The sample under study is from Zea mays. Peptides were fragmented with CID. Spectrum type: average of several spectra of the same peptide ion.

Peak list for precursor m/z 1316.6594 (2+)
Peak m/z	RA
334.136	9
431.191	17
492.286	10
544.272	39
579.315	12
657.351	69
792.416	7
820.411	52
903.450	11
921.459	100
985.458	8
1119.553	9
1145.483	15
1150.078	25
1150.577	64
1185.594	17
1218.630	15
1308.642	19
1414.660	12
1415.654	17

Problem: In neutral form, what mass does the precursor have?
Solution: Take the m/z, subtract 1.00728, multiply what remains by 2, and you get 2631.304 Da.

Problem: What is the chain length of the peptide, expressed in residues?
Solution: 23 residues.

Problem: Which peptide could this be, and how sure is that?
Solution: DFAPIIYTPTVGLVC(+57.02)ENYSGLFR (firm, 99%)

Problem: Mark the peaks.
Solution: 334.136 (b3), 431.191 (b4), 492.286 (y4), 544.272 (b5), 579.315 (y5), 657.351 (b6), 792.416 (a7), 820.411 (b7), 903.450 (b8-18), 921.459 (b8), 985.458 (y8), 1119.553 (b10), 1145.483 (y9), 1150.078 (y20^2), 1150.577 (y20^2 isotope), 1185.594 (y21^2), 1218.630 (b11), 1414.660 (y12), 1415.654 (y12 isotope)

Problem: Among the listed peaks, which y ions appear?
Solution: y4, y5, y8, y9, y12, y20 and y21.

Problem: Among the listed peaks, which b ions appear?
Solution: b3, b4, b5, b6, b7, b8, b10 and b11.

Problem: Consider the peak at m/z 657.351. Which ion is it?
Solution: m/z 657.351 = b6; the first 6 residues (DFAPII), charge 1+.